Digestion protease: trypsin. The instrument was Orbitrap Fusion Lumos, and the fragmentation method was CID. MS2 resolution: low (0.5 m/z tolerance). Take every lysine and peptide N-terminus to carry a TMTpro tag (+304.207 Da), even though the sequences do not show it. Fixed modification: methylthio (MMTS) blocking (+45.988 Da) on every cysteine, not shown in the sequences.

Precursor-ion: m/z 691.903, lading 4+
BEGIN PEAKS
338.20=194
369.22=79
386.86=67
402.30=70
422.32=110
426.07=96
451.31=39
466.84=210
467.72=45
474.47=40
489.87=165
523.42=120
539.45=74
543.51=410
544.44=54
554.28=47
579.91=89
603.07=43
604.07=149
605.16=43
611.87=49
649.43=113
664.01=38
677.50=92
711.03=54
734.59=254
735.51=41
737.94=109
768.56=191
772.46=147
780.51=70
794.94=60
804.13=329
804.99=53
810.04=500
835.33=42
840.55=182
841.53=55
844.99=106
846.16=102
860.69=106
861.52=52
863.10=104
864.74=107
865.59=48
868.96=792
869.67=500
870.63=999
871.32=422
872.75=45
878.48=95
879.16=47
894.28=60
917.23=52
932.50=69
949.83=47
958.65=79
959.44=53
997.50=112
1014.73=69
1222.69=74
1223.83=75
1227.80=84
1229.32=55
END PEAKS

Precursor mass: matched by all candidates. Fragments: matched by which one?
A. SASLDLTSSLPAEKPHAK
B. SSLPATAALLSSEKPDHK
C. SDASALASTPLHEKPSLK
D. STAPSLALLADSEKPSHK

(D)
Looking at matched b and y ions, we get 3 for A, 8 for B, 8 for C and 18 for D.

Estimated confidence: 99%
Peak annotations:
- y1, 451.31
- y3²⁺, 338.20
- y4, 772.46
- y4²⁺, 386.86
- y5²⁺, 603.07
- y7²⁺, 711.03
- y8²⁺, 768.56
- y9²⁺, 804.13
- y10²⁺, 860.69
- y11²⁺, 917.23
- y15³⁺, 734.59
- b7, 932.50
- b7²⁺, 466.84
- b8²⁺, 523.42
- b9²⁺, 579.91
- b14²⁺, 997.50
- b11-H2O²⁺, 664.01